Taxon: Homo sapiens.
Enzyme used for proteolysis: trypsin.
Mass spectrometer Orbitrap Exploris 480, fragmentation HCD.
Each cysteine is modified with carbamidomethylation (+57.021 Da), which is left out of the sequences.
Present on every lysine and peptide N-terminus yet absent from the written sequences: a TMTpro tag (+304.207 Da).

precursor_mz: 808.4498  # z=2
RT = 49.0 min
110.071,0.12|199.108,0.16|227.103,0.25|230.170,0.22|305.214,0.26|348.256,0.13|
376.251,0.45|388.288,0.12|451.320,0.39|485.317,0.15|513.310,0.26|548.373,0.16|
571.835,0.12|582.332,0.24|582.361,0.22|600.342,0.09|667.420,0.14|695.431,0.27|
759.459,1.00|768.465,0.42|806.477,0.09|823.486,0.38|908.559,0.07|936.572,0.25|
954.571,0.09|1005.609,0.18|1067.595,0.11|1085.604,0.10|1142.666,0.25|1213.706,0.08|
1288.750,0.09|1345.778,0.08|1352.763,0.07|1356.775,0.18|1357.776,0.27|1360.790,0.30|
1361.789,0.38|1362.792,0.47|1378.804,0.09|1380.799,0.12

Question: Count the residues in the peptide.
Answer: 8 residues long.

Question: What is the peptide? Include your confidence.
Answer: AHS[+79.9663]IQIMK - 99%

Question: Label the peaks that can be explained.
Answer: 451.320 -> y1+ | 582.361 -> y2+ | 376.251 -> b1+ | 513.310 -> b2+ | 806.477 -> y4-NH3+ | 1005.609 -> y6-H3PO4+ | 1142.666 -> y7-H3PO4+ | 571.835 -> y7-H3PO4++ | 582.332 -> b3-H3PO4+ | 1067.595 -> b7-H3PO4+ | 348.256 -> a1+ | 485.317 -> a2+ | 759.459 -> p-H3PO4++ | 110.071 -> Imm-H | 305.214 -> whole tag

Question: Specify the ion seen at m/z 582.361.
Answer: The annotation at m/z 582.361 is y2+, which stands for the last 2 residues (MK), charge 1+.